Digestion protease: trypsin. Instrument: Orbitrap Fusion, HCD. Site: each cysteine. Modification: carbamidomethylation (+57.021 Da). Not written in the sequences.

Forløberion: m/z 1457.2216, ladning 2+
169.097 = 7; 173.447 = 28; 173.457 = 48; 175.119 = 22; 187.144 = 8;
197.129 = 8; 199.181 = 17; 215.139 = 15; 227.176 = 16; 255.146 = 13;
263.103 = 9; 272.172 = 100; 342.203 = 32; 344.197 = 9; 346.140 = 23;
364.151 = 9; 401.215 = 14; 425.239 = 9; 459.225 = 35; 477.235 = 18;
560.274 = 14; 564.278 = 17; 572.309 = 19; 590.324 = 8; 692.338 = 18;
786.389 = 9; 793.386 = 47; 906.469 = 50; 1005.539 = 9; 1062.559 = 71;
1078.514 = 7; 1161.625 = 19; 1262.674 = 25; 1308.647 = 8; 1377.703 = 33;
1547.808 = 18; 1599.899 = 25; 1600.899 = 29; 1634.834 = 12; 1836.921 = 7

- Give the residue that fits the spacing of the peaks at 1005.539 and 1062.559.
  For a gap of 57.020, the match is glycine (G), with residue mass 57.021.

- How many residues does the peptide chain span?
  Number of residues: 26.

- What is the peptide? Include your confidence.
  * IIDFTLTNCSNSGIDTVGVLTQYEPR | near certain

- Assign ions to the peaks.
  - 175.119: y1+
- 187.144: int(TL-CO)
- 197.129: int(TL-H2O)
- 199.181: a2+
- 215.139: int(TL)
- 227.176: b2+
- 255.146: y2-NH3+
- 263.103: int(DF)
- 272.172: y2+
- 342.203: b3+
- 346.140: int(DFT-H2O)
- 364.151: int(DFT)
- 401.215: y3+
- 477.235: int(IDFT)
- 564.278: y4+
- 572.309: b5-H2O+
- 590.324: b5+
- 692.338: y5+
- 793.386: y6+
- 906.469: y7+
- 1005.539: y8+
- 1062.559: y9+
- 1161.625: y10+
- 1262.674: y11+
- 1377.703: y12+
- 1547.808: y14+
- 1634.834: y15+

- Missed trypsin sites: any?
  Missed cleavages: none.